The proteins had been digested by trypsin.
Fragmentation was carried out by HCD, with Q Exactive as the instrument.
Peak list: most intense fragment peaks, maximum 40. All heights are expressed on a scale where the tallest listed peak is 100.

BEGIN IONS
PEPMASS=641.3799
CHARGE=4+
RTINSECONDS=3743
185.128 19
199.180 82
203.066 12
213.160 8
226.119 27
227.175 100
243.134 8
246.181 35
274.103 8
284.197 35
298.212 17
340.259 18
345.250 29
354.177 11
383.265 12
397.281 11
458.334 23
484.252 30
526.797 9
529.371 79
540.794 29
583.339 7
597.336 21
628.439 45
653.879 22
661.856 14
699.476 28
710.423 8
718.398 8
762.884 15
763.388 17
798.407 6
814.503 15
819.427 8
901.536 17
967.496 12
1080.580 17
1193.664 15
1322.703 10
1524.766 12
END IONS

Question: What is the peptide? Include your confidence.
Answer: LILPQQQTIRDILESDAVAIVVK
Estimated confidence: very high, 99%

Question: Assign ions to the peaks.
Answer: 246.181: y2; 345.250: y3; 458.334: y4; 529.371: y5; 628.439: y6; 699.476: y7; 814.503: y8; 901.536: y9; 227.175: b2; 340.259: b3; 653.879: b11++; 710.423: b12++; 199.180: a2; 185.128: internal-AI; 203.066: internal-SD; 213.160: internal-IV; 226.119: internal-PQ; 243.134: internal-LE; 274.103: internal-SDA; 284.197: internal-VAI; 354.177: internal-PQQ; 383.265: internal-VAIV

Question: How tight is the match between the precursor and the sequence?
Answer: Calculated m/z 641.3771 implies an error of +4.4 ppm.

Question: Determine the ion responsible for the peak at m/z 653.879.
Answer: m/z 653.879 = b11++; the first 11 residues (LILPQQQTIRD), charge 2+.